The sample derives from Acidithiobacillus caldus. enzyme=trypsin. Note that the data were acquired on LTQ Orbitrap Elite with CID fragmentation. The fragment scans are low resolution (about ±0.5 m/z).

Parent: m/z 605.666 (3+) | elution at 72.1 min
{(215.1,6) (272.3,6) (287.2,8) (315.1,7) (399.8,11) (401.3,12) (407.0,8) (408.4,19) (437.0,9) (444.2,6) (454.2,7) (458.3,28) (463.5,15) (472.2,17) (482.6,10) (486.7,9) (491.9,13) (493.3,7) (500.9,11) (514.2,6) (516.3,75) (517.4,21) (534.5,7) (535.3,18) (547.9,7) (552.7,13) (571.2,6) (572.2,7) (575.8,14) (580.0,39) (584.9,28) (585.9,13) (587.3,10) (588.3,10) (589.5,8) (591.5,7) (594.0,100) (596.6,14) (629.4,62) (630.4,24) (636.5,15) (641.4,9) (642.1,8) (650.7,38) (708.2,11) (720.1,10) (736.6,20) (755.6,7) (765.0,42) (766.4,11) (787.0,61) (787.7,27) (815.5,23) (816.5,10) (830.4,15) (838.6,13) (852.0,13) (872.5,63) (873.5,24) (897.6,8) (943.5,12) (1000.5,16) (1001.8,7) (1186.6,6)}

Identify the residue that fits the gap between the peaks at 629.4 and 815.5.
Observed 186.1, residue mass 186.1, matched to tryptophan (W).

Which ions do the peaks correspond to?
215.1 = a2; 272.3 = a3; 315.1 = y5++; 401.3 = y3; 408.4 = y6++; 437.0 = y7++; 463.5 = b9-H2O++; 472.2 = b9++; 491.9 = b10-H2O++; 493.3 = y8++; 500.9 = b10++; 516.3 = y4; 517.4 = y4 isotope; 571.2 = b5; 584.9 = b11-H2O++; 587.3 = y10++; 594.0 = b11++; 629.4 = y5; 630.4 = y5 isotope; 641.4 = b12-H2O++; 650.7 = b12++; 708.2 = b13++; 787.0 = y14++; 815.5 = y6; 816.5 = y6 isotope; 830.4 = b8; 872.5 = y7; 873.5 = y7 isotope; 943.5 = b9; 1000.5 = b10; 1186.6 = b11

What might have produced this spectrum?
LEGDRASTLGWIDLLR (prob. 0.99)

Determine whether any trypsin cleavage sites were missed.
1, on the C-terminal side of R5.